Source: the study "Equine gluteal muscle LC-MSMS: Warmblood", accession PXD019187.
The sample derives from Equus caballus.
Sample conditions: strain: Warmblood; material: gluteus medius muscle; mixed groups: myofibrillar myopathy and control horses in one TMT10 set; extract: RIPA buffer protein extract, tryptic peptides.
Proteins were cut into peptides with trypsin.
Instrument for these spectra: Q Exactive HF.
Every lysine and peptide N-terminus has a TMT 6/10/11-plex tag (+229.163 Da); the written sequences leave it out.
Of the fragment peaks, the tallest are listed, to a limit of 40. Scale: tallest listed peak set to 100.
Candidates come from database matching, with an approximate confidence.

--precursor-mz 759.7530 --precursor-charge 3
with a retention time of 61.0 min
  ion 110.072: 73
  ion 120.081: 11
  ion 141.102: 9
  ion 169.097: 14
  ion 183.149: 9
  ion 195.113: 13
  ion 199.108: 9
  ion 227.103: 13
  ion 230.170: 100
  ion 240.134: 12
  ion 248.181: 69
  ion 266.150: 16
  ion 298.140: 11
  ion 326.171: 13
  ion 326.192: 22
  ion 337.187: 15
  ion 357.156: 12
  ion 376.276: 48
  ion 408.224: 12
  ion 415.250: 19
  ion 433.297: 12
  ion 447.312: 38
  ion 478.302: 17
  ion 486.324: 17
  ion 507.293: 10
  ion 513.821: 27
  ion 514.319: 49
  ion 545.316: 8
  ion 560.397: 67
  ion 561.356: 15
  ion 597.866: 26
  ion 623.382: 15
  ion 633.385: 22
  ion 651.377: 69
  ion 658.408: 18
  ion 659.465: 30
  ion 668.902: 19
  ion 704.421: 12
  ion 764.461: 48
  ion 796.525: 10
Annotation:
y1 +K 376.276
y2 +A 447.312
y3 +L 560.397
y4 +V 659.465
y5 +H 796.525
b2 +AN 415.250
b3 +V 514.319
b4 +H 651.377
b4 2+ 326.192
b5 +I 764.461
b8 2+ +PID 545.316
a3 486.324
a4 623.382
internal PID 326.171
H immonium 110.072
intact tag 230.170
Rank 1: ANVHIPIDM[Oxidation]MNHVLAK
Match confidence: toss-up
Competing matches: ANVHIPIDMM[Oxidation]NHVLAK (toss-up)
The fragments leave the site open.
Source protein: Nebulin (NEB, F6U1P4)
Location: 5753-5768
Protein's organism: Equus caballus